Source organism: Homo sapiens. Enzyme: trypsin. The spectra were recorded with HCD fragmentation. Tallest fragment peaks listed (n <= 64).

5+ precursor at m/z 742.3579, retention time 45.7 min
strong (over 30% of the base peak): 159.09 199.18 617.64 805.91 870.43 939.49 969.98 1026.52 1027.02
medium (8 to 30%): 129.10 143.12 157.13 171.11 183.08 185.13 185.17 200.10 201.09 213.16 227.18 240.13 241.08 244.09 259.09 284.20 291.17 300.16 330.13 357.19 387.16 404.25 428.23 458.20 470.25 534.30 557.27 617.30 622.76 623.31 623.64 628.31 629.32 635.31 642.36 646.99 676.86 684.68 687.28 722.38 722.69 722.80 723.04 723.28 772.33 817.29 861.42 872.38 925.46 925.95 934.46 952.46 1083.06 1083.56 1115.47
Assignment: VAWAEADENEEEAVILAQEEEGVEKPAETHLSGK
Estimated confidence: 99%
Modifications: none
Elemental formula: C159H247N41O61
Precursor error: +1.2 ppm
Matched intensity: 82%
Cleavages seen: 19 of 33
Taxon: Homo sapiens
Precursor neutral mass: 3706.753 Da
Order taken from the database: V1-A2, D7-E8, N9-E10, E11-V14, G22-E24, P26-E28, T29-H30, S32-K34
Fragment ions:
| m/z | ion |
|---|---|
| 129.10 | y1-H2O |
| 143.12 | a2 |
| 157.13 | int(LA-CO) |
| 159.09 | imm W |
| 171.11 | b2 |
| 183.08 | int(AE-H2O) |
| 185.13 | int(LA) |
| 185.17 | int(VI-CO) |
| 199.18 | int(IL-CO) |
| 200.10 | int(AQ) |
| 201.09 | int(AE) |
| 213.16 | int(VI) |
| 227.18 | int(IL) |
| 241.08 | int(EE-H2O) |
| 244.09 | int(EN) |
| 259.09 | int(EE) |
| 284.20 | int(AVI) |
| 291.17 | y3 |
| 300.16 | int(EAV) |
| 330.13 | int(EEA) |
| 357.19 | b3 |
| 404.25 | y4 |
| 428.23 | b4 |
| 470.25 | y9²⁺ |
| 534.30 | y10²⁺ |
| 557.27 | b5 |
| 623.31 | y17³⁺ |
| 623.64 | y17³⁺ M+1 |
| 628.31 | b6 |
| 642.36 | y6 |
| 646.99 | y18³⁺ |
| 676.86 | y13²⁺ |
| 684.68 | y19³⁺ |
| 722.38 | y20³⁺ |
| 805.91 | y15²⁺ |
| 861.42 | y16-H2O²⁺ |
| 870.43 | y16²⁺ |
| 872.38 | b8 |
| 925.46 | y17-H2O²⁺ |
| 925.95 | y17-NH3²⁺ |
| 934.46 | y17²⁺ |
| 939.49 | y9 |
| 969.98 | y18²⁺ |
| 1026.52 | y19²⁺ |
| 1027.02 | y19²⁺ M+1 |
| 1083.06 | y20²⁺ |
| 1083.56 | y20²⁺ M+1 |
| 1115.47 | b10 |